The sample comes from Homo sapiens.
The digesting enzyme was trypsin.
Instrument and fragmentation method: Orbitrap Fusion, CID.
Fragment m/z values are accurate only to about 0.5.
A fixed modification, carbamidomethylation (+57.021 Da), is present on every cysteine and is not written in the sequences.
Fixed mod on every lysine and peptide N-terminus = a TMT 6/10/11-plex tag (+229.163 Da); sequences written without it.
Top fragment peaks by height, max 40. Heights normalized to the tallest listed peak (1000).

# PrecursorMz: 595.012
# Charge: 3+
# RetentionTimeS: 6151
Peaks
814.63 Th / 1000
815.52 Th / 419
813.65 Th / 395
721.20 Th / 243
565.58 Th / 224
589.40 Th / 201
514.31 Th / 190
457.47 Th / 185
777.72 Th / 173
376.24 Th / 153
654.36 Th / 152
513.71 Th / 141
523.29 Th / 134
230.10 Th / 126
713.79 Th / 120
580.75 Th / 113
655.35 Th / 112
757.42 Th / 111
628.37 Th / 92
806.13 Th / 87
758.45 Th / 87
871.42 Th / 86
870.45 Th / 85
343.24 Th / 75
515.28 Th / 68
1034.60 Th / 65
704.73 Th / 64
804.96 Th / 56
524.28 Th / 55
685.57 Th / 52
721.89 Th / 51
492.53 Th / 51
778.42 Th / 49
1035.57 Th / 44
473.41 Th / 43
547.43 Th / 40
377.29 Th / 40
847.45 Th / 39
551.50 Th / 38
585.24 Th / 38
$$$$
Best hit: LATIERSEMFK (99%)
PTMs: only the fixed ones; Elemental formula: C74[13C]8H137N17[15N]2O22S; Cleavages seen: 8 of 10; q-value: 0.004; Protein match: Collagen alpha-1(IV) chain (COL4A1, P02462); Species: Homo sapiens; Neutral mass: 1782.014 Da; Peptide ends: one end was not made by the enzyme; Order not shown by the fragments: T3-I4, S7-E8
Assignments:
| m/z | ion |
|---|---|
| 343.24 | b1 |
| 376.24 | y1 |
| 377.29 | y1 M+1 |
| 457.47 | b6²⁺ or y9³⁺ |
| 513.71 | y6²⁺ |
| 523.29 | y2 |
| 524.28 | y2 M+1 |
| 565.58 | b8²⁺ |
| 628.37 | b4 |
| 654.36 | y3 |
| 685.57 | y9²⁺ |
| 721.20 | y10²⁺ |
| 757.42 | b5 |
| 870.45 | y5 |